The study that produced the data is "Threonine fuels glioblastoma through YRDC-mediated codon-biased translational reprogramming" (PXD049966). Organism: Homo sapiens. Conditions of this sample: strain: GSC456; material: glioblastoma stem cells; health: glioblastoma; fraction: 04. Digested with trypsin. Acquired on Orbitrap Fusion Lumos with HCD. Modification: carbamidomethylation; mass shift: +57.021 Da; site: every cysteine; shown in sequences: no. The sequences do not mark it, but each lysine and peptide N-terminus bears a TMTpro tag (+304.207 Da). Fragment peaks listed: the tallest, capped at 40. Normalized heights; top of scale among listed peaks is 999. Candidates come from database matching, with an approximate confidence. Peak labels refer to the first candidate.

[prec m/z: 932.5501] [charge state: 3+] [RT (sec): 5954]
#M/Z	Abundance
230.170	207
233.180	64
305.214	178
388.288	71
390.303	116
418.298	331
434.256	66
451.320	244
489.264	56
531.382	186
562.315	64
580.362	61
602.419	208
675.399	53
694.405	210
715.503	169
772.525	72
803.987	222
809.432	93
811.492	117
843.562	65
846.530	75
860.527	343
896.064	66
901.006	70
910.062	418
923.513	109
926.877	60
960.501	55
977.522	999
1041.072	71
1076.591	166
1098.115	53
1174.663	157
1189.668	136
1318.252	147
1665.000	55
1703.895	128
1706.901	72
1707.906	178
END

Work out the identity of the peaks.
451.32 is y1, 580.36 is y2, 694.41 is y3, 809.43 is y4, 977.52 is y6, 489.26 is y6++, 1076.59 is y7, 1189.67 is y8, 811.49 is y9++, 1041.07 is y14++, 418.30 is b1, 531.38 is b2, 602.42 is b3, 715.50 is b4, 772.53 is b5, 843.56 is b6, 1174.66 is b9, 803.99 is b10++, 860.53 is b11++, 910.06 is b12++, 960.50 is y6-NH3, 390.30 is a1, 926.88 is p-NH3+++, 305.21 is tag ion

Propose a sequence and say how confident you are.
ILAIGASEDKLVPADNEK
Assignment confidence: confident
Competing matches: none